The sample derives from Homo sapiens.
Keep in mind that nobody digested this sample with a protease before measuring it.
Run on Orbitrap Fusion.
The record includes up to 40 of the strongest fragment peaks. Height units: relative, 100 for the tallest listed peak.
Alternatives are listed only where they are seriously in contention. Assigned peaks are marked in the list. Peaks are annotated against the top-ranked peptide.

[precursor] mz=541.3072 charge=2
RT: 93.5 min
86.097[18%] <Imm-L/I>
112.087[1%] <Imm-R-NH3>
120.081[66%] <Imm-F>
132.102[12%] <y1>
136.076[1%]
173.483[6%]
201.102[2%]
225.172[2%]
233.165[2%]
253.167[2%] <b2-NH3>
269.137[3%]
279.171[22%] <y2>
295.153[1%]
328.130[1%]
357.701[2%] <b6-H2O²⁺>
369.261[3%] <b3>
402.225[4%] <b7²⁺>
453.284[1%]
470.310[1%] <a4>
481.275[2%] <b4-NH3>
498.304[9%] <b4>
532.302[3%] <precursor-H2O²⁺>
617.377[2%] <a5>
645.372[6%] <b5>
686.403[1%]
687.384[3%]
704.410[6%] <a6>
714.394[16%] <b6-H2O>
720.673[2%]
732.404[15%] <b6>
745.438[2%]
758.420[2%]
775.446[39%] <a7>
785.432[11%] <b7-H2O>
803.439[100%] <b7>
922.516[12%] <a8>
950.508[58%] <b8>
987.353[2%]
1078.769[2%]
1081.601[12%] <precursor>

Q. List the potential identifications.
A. RLVEFSAFL
Match confidence: secure, 99%

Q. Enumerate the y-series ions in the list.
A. y1 and y2.

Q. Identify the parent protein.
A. Transcriptional enhancer factor TEF-1 (TEAD1, P28347), residues 217 to 225.

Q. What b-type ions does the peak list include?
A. b3, b4, b5, b6, b7 and b8.